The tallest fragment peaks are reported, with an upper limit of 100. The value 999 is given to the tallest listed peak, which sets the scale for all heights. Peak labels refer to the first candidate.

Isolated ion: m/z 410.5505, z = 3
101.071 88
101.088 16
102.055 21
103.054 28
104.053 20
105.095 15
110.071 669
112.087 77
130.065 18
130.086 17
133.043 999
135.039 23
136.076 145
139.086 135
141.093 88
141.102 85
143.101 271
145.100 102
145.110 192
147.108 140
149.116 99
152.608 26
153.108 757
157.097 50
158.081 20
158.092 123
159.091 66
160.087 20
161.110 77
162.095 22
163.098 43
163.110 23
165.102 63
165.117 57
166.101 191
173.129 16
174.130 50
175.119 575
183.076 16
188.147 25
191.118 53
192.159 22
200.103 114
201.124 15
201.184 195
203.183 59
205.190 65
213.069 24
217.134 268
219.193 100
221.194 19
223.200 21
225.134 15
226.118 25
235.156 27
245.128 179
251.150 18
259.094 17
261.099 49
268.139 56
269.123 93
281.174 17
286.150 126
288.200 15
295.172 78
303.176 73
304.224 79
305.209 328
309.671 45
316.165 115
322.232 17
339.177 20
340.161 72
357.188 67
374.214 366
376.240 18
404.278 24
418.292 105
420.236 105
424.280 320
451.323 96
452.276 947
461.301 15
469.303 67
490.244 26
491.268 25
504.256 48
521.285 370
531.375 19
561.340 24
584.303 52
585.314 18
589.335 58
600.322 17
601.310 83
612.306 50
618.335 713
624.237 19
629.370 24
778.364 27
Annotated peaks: Imm-Q (101.071); Imm-R-NH3 (112.087); Imm-C(cam) (133.043); y1-NH3 (158.092); y1 (175.119); y2-NH3 (286.150); y2 (303.176); y5(2+) (309.671); internal PFA (316.165); y3-NH3 (357.188); y3 (374.214); a1 (424.280); b1 (452.276); y4-NH3 (504.256); y4 (521.285); y5-NH3 (601.310); b2 (612.306); y5 (618.335); y6 (778.364)
Putative IDs:
#1 [iTRAQ8plex]-FC[Carbamidomethyl]PFAQR | 0.99
PTMs: an iTRAQ 8-plex tag on the N-terminus and carbamidomethylation on C2; Formula: C49[13C]7H84N15[15N]O13S; Calculated monoisotopic mass: 1228.6330 Da; Mass error: -2.7 ppm; Intensity explained: 45%; Bond coverage: 6 of 6; Protein's organism: Ctenopharyngodon idella; Observed mass: 1228.630 Da; Order not shown by the fragments: none

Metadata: Protease: trypsin. Instrument of acquisition: Q Exactive.